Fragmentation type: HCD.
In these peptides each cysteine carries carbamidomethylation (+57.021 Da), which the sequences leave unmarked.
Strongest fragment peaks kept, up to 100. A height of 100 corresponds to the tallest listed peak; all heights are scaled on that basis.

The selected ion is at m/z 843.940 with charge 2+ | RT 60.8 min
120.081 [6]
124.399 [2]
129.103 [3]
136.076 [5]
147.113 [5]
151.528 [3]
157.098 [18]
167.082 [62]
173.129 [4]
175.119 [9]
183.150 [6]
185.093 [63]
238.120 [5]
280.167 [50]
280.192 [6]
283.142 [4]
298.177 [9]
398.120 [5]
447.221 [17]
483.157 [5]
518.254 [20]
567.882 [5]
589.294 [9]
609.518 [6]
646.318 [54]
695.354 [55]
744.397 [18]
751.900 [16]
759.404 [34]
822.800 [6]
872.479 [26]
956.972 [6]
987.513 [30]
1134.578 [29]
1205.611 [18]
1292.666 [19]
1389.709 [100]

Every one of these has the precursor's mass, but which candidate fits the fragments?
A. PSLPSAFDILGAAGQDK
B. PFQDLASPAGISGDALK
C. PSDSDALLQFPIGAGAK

PSLPSAFDILGAAGQDK (A). b and y ions with a match: 16 for A, 1 for B and 3 for C.

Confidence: 99%
Annotation:
147.113 y1+
447.221 y4+
518.254 y5+
589.294 y6+
646.318 y7+
759.404 y8+
872.479 y9+
987.513 y10+
1134.578 y11+
1205.611 y12+
1292.666 y13+
1389.709 y14+
695.354 y14++
751.900 y15++
185.093 b2+
298.177 b3+
129.103 y1-H2O+
167.082 b2-H2O+
280.167 b3-H2O+
157.098 a2+
120.081 imm(F)